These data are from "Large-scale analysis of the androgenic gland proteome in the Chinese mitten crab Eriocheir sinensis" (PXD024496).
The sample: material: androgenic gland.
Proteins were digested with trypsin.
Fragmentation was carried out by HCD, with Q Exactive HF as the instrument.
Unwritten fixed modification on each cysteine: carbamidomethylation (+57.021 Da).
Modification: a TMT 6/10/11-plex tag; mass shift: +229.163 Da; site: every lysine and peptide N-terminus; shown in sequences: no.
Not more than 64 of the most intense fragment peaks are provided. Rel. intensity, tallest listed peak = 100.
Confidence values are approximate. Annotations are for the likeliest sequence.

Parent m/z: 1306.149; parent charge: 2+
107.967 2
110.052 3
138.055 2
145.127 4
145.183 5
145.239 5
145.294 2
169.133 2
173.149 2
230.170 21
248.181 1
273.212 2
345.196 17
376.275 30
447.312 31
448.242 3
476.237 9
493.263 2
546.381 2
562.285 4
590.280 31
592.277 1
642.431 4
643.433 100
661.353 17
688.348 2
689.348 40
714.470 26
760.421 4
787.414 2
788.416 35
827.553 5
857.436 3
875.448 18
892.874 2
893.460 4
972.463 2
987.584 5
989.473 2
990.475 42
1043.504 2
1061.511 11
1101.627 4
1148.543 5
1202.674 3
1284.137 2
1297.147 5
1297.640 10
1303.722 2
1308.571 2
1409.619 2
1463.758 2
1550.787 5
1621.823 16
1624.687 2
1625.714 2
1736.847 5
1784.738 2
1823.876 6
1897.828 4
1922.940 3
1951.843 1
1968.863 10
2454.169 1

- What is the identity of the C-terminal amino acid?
  Lysine, K.

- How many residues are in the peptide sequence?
  Residue count: 20.

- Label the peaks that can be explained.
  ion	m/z
y1+	376.28
y2+	447.31
y3+	546.38
y4+	643.43
y5+	714.47
y6+	827.55
y7+	987.58
y8+	1101.63
y9+	1202.67
y10+	1303.72
y11+	1463.76
y12+	1550.79
y13+	1621.82
y14+	1736.85
y15+	1823.88
y16+	1922.94
b1+	345.20
b2+	476.24
b3+	590.28
b4+	689.35
b5+	788.42
b6+	875.45
b7+	990.48
b8+	1061.51
b9+	1148.54
b10+	1308.57
b11+	1409.62
b14+	1784.74
b15+	1897.83
b16+	1968.86
b6-H2O+	857.44
b7-H2O+	972.46
b8-H2O+	1043.50
b16-NH3+	1951.84
a2+	448.24
a3+	562.29
a4+	661.35
a5+	760.42
p-H2O++	1297.15
p-NH3++	1297.64
intact tag	230.17

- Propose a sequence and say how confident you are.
  DMNVVSN[Deamidated]ASCTTNCLAPVAK, 99%

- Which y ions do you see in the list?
  y1, y2, y3, y4, y5, y6, y7, y8, y9, y10, y11, y12, y13, y14, y15 and y16.